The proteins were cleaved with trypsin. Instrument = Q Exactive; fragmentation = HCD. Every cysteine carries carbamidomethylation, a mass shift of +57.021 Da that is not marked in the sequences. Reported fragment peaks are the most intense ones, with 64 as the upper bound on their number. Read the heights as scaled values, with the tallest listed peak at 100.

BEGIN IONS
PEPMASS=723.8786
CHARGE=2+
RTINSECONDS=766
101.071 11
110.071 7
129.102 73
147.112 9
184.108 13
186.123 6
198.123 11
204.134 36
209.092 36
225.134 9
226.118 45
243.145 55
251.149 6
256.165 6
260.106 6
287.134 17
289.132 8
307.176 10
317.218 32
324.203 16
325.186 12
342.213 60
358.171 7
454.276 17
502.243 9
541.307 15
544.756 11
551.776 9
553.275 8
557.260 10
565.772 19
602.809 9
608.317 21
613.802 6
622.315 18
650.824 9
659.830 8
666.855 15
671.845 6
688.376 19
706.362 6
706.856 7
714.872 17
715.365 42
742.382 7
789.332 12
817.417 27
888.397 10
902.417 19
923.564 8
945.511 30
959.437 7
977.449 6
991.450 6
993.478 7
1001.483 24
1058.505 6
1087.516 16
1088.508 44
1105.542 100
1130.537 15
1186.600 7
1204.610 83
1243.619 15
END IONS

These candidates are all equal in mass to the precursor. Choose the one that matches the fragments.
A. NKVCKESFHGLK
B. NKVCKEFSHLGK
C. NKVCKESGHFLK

B, peptide NKVCKEFSHLGK.

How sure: 99%
Explained peaks: 147.112 [y1] | 204.134 [y2] | 317.218 [y3] | 454.276 [y4] | 541.307 [y5] | 688.376 [y6] | 817.417 [y7] | 945.511 [y8] | 1105.542 [y9] | 553.275 [y9^2] | 1204.610 [y10] | 602.809 [y10^2] | 666.855 [y11^2] | 243.145 [b2] | 342.213 [b3] | 502.243 [b4] | 993.478 [b8] | 1130.537 [b9] | 565.772 [b9^2] | 1243.619 [b10] | 622.315 [b10^2] | 650.824 [b11^2] | 129.102 [y1-H2O] | 186.123 [y2-H2O] | 1088.508 [y9-NH3] | 544.756 [y9-NH3^2] | 1186.600 [y10-H2O] | 225.134 [b2-H2O] | 226.118 [b2-NH3] | 324.203 [b3-H2O] | 325.186 [b3-NH3] | 557.260 [b9-NH3^2] | 613.802 [b10-NH3^2] | 714.872 [precursor-H2O^2] | 715.365 [precursor-NH3^2] | 251.149 [int HL] | 260.106 [int VC] | 289.132 [int CK] | 110.071 [imm H]